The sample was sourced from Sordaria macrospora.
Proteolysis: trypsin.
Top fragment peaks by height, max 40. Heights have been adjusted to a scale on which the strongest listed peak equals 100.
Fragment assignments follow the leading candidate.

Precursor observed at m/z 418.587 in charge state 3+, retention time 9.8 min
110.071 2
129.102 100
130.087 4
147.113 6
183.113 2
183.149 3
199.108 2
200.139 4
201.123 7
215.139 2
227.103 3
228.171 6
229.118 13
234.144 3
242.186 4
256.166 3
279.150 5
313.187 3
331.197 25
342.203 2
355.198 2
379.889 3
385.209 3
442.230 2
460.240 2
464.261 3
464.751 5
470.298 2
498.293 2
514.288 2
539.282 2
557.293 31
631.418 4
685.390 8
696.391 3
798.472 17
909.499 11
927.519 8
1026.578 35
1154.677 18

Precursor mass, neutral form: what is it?
1252.739 Da, where the mass equals 3 times (m/z − 1.00728).

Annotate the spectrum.
147.113,y1 +K
234.144,y2 +S
331.197,y3 +P
460.240,y4 +E
557.293,y5 +P
279.150,y5^2
685.390,y6 +K
798.472,y7 +I
927.519,y8 +E
464.261,y8^2
1026.578,y9 +V
1154.677,y10 +K
228.171,b2 +VK
129.102,y1-H2O
130.087,y1-NH3
313.187,y3-H2O
442.230,y4-H2O
539.282,y5-H2O
909.499,y8-H2O
199.108,internal PE-CO
201.123,internal VE-CO
227.103,internal PE
229.118,internal VE
242.186,internal IK
342.203,internal VEI
355.198,internal KPE
470.298,internal KVEI

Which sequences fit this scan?
VKVEIKPEPSK - very high

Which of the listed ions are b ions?
b2.

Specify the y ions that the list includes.
y1, y2, y3, y4, y5, y6, y7, y8, y9 and y10.

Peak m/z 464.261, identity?
You are looking at y8^2 at m/z 464.261, which corresponds to the last 8 residues (EIKPEPSK), charge 2+.